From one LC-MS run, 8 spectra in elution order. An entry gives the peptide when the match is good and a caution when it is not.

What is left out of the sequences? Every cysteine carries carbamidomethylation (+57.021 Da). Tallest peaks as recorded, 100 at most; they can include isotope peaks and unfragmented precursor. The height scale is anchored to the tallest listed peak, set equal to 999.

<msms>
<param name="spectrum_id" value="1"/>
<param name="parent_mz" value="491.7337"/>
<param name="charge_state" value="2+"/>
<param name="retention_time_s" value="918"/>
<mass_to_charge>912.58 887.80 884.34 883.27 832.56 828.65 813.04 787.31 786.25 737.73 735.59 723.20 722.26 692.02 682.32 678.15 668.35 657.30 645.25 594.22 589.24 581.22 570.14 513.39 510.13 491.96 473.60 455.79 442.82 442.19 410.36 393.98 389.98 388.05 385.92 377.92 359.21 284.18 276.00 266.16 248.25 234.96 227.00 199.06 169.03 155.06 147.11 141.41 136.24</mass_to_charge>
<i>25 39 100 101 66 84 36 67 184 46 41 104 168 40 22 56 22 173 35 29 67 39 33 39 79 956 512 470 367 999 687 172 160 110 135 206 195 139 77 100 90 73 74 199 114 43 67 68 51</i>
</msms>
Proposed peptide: unassigned

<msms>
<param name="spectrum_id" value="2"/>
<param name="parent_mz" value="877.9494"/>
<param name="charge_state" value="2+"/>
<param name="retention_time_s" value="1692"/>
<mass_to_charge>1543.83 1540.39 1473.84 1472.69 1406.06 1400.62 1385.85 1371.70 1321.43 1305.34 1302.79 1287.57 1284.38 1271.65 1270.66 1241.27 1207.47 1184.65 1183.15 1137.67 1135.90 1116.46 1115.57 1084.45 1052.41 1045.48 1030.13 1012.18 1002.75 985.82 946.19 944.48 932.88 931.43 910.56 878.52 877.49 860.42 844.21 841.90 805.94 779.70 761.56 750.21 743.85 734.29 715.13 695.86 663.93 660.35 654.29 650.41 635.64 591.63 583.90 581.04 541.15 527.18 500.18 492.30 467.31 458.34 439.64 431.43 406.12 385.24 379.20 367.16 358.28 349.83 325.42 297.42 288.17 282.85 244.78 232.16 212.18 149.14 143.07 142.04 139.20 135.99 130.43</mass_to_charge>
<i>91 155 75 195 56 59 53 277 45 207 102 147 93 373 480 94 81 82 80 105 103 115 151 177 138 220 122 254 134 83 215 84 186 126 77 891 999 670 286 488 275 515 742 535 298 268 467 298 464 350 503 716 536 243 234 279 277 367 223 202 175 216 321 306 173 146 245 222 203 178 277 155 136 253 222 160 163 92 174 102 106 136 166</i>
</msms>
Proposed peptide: NPATTPGATTTAQPTPTK (prob. 90%)
Calculated mass: 1753.8846 Da
Share of listed intensity explained: 12%
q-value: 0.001
Labelled peaks: 212.18 [b2]; 367.16 [b4-NH3]; 467.31 [b5-H2O]; 944.48 [y9]; 1045.48 [y10]; 1084.45 [b12]; 1270.66 [y13]; 1271.65 [y13 iso1]; 1371.70 [y14]; 1472.69 [y15]; 1473.84 [y15 iso1]; 1543.83 [y16]

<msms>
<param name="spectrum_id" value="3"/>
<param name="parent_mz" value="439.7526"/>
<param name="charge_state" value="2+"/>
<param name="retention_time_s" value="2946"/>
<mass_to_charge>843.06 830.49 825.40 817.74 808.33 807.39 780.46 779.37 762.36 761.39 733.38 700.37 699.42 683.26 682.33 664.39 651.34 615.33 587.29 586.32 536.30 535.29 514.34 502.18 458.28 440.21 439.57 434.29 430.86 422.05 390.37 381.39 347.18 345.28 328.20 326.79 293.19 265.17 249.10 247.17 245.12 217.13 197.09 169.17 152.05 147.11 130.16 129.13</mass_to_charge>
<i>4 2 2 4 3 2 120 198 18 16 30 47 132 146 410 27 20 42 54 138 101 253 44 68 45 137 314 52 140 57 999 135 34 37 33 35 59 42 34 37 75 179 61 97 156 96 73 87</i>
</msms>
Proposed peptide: VPFTSSIK (prob. 95%)
Calculated mass: 877.4909 Da
Share of listed intensity explained: 62%
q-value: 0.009
Labelled peaks: 129.13 [y1-H2O]; 147.11 [y1]; 169.17 [a2]; 197.09 [b2]; 347.18 [y3]; 381.39 [y7-H2O++]; 390.37 [y7++]; 430.86 [precursor-H2O++]; 434.29 [y4]; 514.34 [b5-H2O]; 535.29 [y5]; 536.30 [y5 iso1]; 664.39 [y6-H2O]; 682.33 [y6]; 683.26 [y6 iso1]; 761.39 [y7-H2O]; 762.36 [y7-NH3]; 779.37 [y7]; 780.46 [y7 iso1]

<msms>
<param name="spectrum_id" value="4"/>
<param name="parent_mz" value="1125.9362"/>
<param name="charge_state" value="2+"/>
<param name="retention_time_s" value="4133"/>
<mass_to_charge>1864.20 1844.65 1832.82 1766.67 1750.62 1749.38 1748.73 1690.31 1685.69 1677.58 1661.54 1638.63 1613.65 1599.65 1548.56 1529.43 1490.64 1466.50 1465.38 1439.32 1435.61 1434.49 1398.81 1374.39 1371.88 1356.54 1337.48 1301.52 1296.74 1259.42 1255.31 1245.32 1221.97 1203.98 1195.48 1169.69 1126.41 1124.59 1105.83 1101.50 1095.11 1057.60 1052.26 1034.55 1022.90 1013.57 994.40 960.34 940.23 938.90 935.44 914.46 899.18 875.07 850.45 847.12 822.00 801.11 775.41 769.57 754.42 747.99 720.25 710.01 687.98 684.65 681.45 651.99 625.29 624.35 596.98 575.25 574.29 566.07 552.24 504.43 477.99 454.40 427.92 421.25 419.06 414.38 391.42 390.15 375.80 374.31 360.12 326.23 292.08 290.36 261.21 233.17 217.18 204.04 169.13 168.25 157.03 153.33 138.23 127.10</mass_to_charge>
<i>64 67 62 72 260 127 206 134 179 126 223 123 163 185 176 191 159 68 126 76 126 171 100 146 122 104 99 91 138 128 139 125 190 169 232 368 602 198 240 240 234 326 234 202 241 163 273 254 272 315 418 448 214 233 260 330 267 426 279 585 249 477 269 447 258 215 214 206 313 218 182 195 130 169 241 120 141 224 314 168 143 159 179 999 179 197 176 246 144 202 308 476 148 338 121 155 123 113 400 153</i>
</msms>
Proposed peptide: M[Oxidation]IEISNECMNVCEM[Oxidation]GMDR (prob. 75%) or MIEISNECM[Oxidation]NVCEM[Oxidation]GMDR (prob. 20%)
The site of the modification is ambiguous.
Labelled peaks for the leading candidate: 233.17 [a2]; 261.21 [b2]; 290.36 [y2]; 390.15 [b3]; 421.25 [y3]; 625.29 [y5]; 710.01 [y11++]; 754.42 [y6]; 875.07 [y14++]; 914.46 [y7]; 1013.57 [y8]; 1337.48 [b11]; 1661.54 [y13]; 1748.73 [y14]; 1844.65 [y15-NH3]

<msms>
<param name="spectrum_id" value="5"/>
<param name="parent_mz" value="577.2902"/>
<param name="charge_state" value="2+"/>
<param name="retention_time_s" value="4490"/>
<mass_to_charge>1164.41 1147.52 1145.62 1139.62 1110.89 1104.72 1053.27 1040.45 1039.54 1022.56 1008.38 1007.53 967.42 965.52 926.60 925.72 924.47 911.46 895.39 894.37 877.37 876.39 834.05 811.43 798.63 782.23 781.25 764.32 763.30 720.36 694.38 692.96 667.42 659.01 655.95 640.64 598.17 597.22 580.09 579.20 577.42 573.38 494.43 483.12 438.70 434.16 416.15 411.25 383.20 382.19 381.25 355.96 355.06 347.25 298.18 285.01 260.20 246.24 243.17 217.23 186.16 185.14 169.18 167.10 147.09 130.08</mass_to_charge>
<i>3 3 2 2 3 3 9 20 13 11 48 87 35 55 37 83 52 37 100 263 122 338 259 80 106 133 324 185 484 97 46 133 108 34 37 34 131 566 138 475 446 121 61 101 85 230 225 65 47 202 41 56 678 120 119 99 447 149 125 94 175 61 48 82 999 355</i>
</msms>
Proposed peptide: LDSGDKYDIK (prob. 25%) or EDQSFSSLLK (prob. 15%) or something else (prob. 60%)
The fragments do not clearly separate these candidates.
Labelled peaks for the leading candidate: 130.08 [y1-NH3]; 147.09 [y1]; 243.17 [y2-NH3]; 260.20 [y2]; 298.18 [b3-H2O]; 355.06 [b4-H2O]; 355.96 [b4-H2O iso1]; 781.25 [y6]; 782.23 [y6 iso1]; 876.39 [b8-H2O]; 894.37 [b8]; 895.39 [b8 iso1]; 1007.53 [b9]; 1008.38 [b9 iso1]; 1022.56 [y9-H2O]

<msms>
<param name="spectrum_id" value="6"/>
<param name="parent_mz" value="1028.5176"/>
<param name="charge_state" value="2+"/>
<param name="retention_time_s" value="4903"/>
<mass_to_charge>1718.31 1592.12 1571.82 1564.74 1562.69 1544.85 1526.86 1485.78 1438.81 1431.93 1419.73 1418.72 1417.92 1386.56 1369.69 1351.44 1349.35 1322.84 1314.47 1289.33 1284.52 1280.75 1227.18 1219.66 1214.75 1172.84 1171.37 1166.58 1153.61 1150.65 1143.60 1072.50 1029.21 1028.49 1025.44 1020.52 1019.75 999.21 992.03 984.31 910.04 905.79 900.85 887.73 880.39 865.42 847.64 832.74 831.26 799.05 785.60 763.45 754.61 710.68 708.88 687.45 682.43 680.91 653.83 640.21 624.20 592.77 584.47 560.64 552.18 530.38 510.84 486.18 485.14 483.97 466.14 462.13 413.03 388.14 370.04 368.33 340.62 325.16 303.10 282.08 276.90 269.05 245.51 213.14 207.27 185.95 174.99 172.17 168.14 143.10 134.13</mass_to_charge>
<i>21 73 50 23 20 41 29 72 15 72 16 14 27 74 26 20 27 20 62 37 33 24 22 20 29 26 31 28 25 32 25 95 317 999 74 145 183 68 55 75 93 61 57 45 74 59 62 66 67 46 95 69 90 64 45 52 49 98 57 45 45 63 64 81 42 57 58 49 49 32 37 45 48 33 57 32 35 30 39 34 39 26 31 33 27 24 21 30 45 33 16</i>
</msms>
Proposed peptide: none found

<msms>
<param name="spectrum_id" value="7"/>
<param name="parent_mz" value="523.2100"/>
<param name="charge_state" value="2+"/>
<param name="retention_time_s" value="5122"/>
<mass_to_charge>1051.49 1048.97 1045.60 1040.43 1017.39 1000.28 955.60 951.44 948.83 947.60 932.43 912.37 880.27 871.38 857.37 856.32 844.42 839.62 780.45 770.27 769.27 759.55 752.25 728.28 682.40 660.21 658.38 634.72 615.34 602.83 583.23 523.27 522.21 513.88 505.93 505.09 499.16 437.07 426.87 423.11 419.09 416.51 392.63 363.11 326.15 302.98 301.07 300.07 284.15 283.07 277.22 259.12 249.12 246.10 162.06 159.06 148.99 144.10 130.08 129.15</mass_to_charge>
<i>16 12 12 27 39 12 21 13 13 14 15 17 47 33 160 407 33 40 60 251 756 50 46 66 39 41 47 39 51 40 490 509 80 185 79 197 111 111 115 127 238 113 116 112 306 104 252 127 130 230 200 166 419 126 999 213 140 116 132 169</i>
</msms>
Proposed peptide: no confident match

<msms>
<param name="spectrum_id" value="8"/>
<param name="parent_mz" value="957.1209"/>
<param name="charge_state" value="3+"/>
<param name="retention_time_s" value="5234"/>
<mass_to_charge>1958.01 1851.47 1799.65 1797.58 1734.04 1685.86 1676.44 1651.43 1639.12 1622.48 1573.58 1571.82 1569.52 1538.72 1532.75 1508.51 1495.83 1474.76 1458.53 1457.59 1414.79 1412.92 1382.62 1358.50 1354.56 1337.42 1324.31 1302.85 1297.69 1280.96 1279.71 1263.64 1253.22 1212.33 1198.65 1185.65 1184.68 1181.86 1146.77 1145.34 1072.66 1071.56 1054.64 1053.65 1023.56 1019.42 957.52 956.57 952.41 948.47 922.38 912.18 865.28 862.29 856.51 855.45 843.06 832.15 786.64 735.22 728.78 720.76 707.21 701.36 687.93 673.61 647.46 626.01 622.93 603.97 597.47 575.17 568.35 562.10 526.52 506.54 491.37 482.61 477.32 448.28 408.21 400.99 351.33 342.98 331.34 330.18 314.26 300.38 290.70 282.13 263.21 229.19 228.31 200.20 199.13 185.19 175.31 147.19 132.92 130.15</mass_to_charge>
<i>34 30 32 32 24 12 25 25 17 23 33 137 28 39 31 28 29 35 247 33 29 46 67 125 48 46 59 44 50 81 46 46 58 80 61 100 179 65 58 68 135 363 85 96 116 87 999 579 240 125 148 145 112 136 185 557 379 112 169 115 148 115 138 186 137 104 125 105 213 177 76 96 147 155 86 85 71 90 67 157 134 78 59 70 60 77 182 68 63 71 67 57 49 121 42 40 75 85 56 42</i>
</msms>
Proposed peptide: not identified

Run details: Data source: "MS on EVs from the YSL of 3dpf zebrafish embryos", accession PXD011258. organism=Danio rerio. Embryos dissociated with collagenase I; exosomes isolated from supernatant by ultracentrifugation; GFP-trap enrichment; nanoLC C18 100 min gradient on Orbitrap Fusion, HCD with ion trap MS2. Proteins were proteolysed with trypsin. The peptide ions were fragmented by HCD; the mass spectrometer was LTQ Orbitrap. Fragment m/z values are accurate only to about 0.5.